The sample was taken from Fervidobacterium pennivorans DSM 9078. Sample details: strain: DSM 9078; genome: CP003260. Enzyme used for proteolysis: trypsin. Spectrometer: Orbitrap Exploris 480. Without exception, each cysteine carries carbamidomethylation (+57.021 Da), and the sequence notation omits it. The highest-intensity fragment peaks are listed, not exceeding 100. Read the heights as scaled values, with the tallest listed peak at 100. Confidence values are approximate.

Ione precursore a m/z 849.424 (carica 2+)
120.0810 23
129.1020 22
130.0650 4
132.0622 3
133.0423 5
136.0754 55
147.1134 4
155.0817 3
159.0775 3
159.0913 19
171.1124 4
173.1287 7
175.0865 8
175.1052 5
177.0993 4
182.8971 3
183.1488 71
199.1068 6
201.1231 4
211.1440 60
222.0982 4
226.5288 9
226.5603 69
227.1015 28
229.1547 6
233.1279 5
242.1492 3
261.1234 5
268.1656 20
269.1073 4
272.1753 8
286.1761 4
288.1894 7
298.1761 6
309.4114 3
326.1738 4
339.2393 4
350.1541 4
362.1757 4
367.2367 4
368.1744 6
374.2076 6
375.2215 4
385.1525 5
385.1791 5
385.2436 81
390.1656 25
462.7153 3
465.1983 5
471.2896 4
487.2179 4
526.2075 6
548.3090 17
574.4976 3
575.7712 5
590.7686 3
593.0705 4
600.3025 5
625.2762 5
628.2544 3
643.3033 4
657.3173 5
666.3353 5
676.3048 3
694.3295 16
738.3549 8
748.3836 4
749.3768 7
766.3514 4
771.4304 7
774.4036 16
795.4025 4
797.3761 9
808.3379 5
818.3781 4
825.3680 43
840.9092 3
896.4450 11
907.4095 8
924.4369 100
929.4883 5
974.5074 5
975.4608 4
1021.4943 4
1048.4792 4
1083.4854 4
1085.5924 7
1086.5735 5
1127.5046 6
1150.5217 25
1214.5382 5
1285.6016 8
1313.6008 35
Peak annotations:
- immonium Y, 136.0754
- immonium W, 159.0913
- internal-LG, 171.1124
- y2, 175.1052
- internal-PL-CO, 183.1488
- internal-PE-CO, 199.1068
- internal-PL, 211.1440
- internal-PE, 227.1015
- internal-YP-CO, 233.1279
- internal-YP, 261.1234
- internal-PLG, 268.1656
- internal-HM, 269.1073
- a2, 272.1753
- y3, 288.1894
- internal-HMV, 368.1744
- internal-YPL, 374.2076
- y4, 385.2436
- internal-PEY, 390.1656
- b7^2+, 462.7153
- internal-PEYP, 487.2179
- internal-EQHM, 526.2075
- y5, 548.3090
- b9^2+, 575.7712
- internal-PEYPL, 600.3025
- a5, 666.3353
- b5, 694.3295
- y7, 774.4036
- a6, 797.3761
- b6-NH3, 808.3379
- b6, 825.3680
- p-NH3^2+, 840.9092
- a7, 896.4450
- b7-NH3, 907.4095
- b7, 924.4369
- b8, 1021.4943
- b9, 1150.5217
- a10, 1285.6016
- b10, 1313.6008
Peptide: WLEQHMVPEYPLGV (confidence 98%)
Calculated monoisotopic mass: 1696.8283 Da; Share of listed intensity explained: 67%; Protein: 2-oxoacid:ferredoxin oxidoreductase, beta subunit (Ferpe_0350, H9UAE8)